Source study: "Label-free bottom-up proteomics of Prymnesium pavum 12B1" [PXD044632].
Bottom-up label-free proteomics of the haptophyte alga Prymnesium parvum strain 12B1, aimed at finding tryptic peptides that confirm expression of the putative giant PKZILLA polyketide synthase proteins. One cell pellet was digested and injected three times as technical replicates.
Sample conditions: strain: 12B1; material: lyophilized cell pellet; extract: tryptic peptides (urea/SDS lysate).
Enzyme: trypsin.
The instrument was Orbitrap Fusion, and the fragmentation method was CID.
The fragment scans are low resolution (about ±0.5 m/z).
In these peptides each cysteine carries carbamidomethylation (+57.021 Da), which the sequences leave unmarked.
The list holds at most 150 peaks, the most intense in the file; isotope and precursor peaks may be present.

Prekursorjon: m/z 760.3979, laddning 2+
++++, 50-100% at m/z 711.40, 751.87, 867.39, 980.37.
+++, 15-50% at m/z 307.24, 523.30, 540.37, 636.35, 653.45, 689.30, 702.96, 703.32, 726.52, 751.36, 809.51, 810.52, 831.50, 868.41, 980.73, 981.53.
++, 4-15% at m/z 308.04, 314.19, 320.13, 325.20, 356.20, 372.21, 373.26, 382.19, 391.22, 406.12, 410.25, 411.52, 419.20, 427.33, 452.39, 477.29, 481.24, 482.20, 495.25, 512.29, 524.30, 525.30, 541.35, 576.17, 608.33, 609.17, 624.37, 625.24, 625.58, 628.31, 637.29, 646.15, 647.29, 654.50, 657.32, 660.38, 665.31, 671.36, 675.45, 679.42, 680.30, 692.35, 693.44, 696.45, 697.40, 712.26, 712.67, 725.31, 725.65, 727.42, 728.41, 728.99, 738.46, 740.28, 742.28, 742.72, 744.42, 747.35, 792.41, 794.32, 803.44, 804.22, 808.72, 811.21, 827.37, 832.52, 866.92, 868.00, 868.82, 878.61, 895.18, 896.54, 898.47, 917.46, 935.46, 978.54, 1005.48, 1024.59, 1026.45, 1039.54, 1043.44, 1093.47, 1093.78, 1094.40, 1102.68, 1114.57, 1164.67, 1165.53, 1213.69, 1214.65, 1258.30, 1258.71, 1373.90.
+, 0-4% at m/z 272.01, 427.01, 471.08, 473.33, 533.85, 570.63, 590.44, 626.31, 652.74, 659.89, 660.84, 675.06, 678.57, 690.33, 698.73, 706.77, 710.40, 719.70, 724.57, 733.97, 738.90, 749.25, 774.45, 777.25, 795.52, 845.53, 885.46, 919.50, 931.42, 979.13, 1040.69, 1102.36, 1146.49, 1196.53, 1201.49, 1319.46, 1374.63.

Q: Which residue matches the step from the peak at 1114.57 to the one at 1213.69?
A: The interval measures 99.12 and matches valine (V), residue mass 99.07.

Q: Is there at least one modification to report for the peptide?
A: Yes. Modification entry: oxidation on M11.

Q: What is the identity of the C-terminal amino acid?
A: That is lysine (K).

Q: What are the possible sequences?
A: LGANAILGVSM[Oxidation]AVCK
ID confidence: 99%

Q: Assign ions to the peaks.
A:
| m/z | ion |
|---|---|
| 867.39 | y8 |
| 711.40 | y6 |
| 751.87 | precursor-H2O^2 |
| 980.37 | y9 |
| 653.45 | b7 |
| 540.37 | b6 |
| 523.30 | b6-NH3 |
| 809.51 | b9 |
| 307.24 | y2 |
| 1213.69 | b13 |
| 624.37 | y5 |
| 427.33 | b5 |
| 477.29 | y4 |
| 792.41 | y7-H2O |
| 512.29 | a6 |
| 693.44 | b8-NH3 or y6-H2O |
| 654.50 | b7 iso1 |
| 524.30 | b6-NH3 iso1 |
| 410.25 | b5-NH3 |
| 712.26 | y6 iso1 |
| 878.61 | b10-H2O |
| 625.24 | y5 iso1 |
| 1164.67 | y11 |
| 1114.57 | b12 |
| 896.54 | b10 |
| 541.35 | b6 iso1 |
| 1165.53 | y11 iso1 |
| 356.20 | b4 |
| 710.40 | b8 |

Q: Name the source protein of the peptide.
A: phosphopyruvate hydratase (AB1Y20_006690, A0AB34IZ43), residues 163 to 177 (not unique: other genes encoding it, 2).

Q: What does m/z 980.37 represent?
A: The ion y9 accounts for m/z 980.37: the last 9 residues (LGVSMAVCK), charge 1+.